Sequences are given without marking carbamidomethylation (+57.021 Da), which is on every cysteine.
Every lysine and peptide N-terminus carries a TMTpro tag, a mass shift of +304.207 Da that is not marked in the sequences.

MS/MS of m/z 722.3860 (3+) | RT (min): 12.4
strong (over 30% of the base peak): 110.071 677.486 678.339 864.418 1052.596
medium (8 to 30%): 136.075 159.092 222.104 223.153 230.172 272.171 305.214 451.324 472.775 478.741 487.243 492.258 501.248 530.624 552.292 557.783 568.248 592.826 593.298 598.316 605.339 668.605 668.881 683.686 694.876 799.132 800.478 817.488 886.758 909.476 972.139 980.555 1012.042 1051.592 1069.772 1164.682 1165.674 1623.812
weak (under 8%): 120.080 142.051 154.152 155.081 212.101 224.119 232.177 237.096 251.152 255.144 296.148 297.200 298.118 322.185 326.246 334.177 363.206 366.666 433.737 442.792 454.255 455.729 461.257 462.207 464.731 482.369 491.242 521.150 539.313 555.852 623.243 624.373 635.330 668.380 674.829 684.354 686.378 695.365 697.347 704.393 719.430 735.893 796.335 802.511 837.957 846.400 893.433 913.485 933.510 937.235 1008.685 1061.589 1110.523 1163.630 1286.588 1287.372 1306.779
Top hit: SGGGDWHIAYVLLYGPR, 0.99
PTMs: only the fixed ones; Molecular formula: C95[13C]7H150N24[15N]2O26; Share of listed intensity explained: 43%; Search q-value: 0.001; Protein match: Ubiquitin carboxyl-terminal hydrolase 14 (USP14, P54578); Residues: 467-483; Residues whose order the peaks leave open: S1-D5, V11-L12, Y14-G15, P16-R17
Marked peaks: 110.071 is Imm-H, 136.075 is Imm-Y, 159.092 is Imm-W, 255.144 is y2-NH3, 272.171 is y2, 305.214 is tag ion, 322.185 is int HIA, 326.246 is int VLL, 334.177 is int AYV, 492.258 is y4, 501.248 is b7²⁺, 557.783 is b8²⁺, 593.298 is b9²⁺, 605.339 is y5, 674.829 is b10²⁺, 678.339 is b5, 735.893 is y12-NH3²⁺, 800.478 is y7-NH3, 817.488 is y7, 846.400 is b6-H2O, 864.418 is b6, 980.555 is y8, 1051.592 is y9, 1052.596 is y9 isotope, 1164.682 is y10

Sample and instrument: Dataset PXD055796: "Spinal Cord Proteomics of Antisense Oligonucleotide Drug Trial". organism=Homo sapiens. The sample: run type: fraction series; material: spinal cord tissue; extract: high-pH reversed-phase peptide fraction; fraction: 24. The enzyme used for digestion was trypsin. Tandem mass spectra were obtained on Orbitrap Astral by means of HCD fragmentation.